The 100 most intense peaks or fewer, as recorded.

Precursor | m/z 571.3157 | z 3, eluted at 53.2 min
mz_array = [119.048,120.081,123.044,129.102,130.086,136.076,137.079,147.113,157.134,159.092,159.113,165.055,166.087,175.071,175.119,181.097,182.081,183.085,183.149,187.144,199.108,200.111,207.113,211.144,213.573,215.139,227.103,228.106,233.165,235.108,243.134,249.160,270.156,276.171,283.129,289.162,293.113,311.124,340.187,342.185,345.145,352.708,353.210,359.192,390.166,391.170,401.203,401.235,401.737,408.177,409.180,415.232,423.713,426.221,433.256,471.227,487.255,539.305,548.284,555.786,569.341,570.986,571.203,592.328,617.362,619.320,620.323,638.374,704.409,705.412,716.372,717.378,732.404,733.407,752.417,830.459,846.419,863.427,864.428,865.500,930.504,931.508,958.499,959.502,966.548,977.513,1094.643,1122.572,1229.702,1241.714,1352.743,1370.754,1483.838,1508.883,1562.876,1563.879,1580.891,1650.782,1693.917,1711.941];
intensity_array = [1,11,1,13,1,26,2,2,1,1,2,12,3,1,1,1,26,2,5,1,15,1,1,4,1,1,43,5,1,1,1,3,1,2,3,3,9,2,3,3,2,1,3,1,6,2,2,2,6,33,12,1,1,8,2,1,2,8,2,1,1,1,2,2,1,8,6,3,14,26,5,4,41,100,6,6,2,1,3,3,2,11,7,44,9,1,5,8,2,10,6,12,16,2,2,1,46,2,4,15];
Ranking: {"MPLEFKTLNVLHNR": "99%"}
PTMs: none; Elemental formula: C77H126N22O20S; Calculated monoisotopic mass: 1710.9239 Da; Backbone bonds with an ion: 13 of 13; Taxon: Homo sapiens; Precursor neutral mass: 1710.925 Da
What each peak is: immonium F = 120.081, y1 = 175.119, y4++ = 270.156, y2 = 289.162, int. PLE = 340.187, b3 = 342.185, y3 = 426.221, y7++ = 433.256, b4 = 471.227, int. PLEF = 487.255, y4 = 539.305, y5 = 638.374, y6 = 752.417, y7 = 865.500, y8 = 966.548, y9 = 1094.643, y10 = 1241.714, y11-H2O = 1352.743, y11 = 1370.754, y12 = 1483.838, y13-H2O = 1562.876, y13-H2O isotope = 1563.879, y13 = 1580.891, precursor = 1711.941
Probably mixed in: YLRDALPEY, 2+, precursor 570.29. Ions: y1 = 182.081, y2 = 311.124, y3 = 408.177, b4 = 548.284, b5 = 619.320, b6 = 732.404, y7 = 863.427, b8 = 958.499

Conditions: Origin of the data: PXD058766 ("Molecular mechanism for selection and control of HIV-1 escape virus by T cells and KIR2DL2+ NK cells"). Species in the dataset: Homo sapiens and Human immunodeficiency virus 1. Experimental condition: strain: CD4.221-C*12:02; material: B lymphoblastoid cells; treatment: HIV-1 NL4-3 PolV472A infection; genotype: virus Pol V472A mutant; time: 3 days post infection; extract: HLA class I peptides (W6/32 immunoprecipitation); fraction: odd fraction pool. Undigested sample; no protease applied. The experiment used Q Exactive HF as its mass spectrometer.